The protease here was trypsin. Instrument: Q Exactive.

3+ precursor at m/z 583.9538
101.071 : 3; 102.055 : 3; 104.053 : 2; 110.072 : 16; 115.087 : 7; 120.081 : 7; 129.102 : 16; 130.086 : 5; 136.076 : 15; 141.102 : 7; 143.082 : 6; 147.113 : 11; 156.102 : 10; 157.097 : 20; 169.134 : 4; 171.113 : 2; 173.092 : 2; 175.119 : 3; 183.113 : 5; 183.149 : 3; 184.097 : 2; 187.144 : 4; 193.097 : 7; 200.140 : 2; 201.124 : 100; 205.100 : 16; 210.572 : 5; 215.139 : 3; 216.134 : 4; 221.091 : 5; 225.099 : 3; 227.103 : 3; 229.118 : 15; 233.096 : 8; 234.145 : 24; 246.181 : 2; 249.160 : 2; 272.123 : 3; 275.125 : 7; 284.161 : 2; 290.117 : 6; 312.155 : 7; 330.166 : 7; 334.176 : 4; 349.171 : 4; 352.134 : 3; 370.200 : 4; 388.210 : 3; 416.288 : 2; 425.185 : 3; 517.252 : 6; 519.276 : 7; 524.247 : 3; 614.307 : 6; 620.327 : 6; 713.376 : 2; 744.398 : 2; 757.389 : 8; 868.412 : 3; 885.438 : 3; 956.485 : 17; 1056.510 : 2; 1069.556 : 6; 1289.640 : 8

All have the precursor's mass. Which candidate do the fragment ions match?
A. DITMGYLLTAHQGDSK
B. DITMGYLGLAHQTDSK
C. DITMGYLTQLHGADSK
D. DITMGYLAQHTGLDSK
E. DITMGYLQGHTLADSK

Answer: D (DITMGYLAQHTGLDSK). b and y ions matched: 8 for A, 8 for B, 8 for C, 12 for D and 8 for E.

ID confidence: 0.99
Annotated peaks:
| m/z | ion |
|---|---|
| 147.113 | y1 |
| 234.145 | y2 |
| 349.171 | y3 |
| 519.276 | y5 |
| 620.327 | y6 |
| 757.389 | y7 |
| 885.438 | y8 |
| 956.485 | y9 |
| 1069.556 | y10 |
| 1289.640 | y12 |
| 229.118 | b2 |
| 330.166 | b3 |
| 129.102 | y1-H2O |
| 130.086 | y1-NH3 |
| 216.134 | y2-H2O |
| 868.412 | y8-NH3 |
| 312.155 | b3-H2O |
| 201.124 | a2 |
| 171.113 | int GL |
| 187.144 | int IT-CO |
| 193.097 | int GY-CO |
| 205.100 | int TM-CO |
| 215.139 | int IT |
| 221.091 | int GY |
| 233.096 | int TM |
| 290.117 | int TMG |
| 334.176 | int GYL |
| 352.134 | int MGY |
| 101.071 | imm. Q |
| 104.053 | imm. M |
| 110.072 | imm. H |
| 136.076 | imm. Y |